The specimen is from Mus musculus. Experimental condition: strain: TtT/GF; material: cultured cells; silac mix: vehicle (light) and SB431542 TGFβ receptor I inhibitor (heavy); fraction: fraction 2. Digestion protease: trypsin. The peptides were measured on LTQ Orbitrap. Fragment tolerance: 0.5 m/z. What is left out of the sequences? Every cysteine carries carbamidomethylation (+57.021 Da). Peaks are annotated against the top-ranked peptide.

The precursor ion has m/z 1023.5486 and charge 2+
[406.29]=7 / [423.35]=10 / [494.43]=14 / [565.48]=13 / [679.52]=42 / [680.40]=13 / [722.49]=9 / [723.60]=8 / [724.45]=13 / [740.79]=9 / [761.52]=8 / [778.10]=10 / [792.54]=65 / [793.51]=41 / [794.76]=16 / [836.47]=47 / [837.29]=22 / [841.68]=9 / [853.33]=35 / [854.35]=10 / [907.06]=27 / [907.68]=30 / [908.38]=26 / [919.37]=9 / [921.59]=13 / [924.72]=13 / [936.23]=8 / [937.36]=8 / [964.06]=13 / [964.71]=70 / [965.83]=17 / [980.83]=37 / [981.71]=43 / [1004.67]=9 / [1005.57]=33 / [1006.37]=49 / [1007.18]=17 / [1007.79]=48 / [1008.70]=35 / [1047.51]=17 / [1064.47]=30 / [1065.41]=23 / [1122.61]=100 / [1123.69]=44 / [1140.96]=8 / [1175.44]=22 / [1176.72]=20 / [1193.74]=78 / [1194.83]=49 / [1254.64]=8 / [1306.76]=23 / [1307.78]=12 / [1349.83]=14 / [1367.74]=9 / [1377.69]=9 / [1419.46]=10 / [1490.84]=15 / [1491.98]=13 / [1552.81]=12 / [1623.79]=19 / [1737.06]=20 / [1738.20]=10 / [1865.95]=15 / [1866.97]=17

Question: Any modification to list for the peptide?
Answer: Yes: a heavy SILAC label on R20.

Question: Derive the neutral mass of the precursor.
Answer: Neutral mass: 2045.083 Da; formula: (m/z − 1.00728) × 2.

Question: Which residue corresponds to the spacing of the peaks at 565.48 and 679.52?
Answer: gap=114.04; residue=asparagine (N); residue mass=114.04

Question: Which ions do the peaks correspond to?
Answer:
423.35: y3
494.43: y4
565.48: y5
679.52: y6
792.54: y7
964.71: y9
1122.61: y11
1193.74: y12
1306.76: y13
1490.84: y15
853.33: b8
924.72: b9
1254.64: b13
1367.74: b14
1552.81: b16
1623.79: b17
1737.06: b18
1865.95: b19
406.29: y3-NH3
1004.67: y10-NH3
1176.72: y12-NH3
722.49: b7-H2O
836.47: b8-NH3
1349.83: b14-H2O
907.68: y8 or b9-NH3
680.40: y6 isotope
793.51: y7 isotope
837.29: b8-NH3 isotope
854.35: b8 isotope
965.83: y9 isotope
1123.69: y11 isotope
1194.83: y12 isotope
1307.78: y13 isotope
1491.98: y15 isotope
1738.20: b18 isotope
1866.97: b19 isotope

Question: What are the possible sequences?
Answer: EANLQALIATGGDINAAIER[Label:13C(6)]
Confidence: confident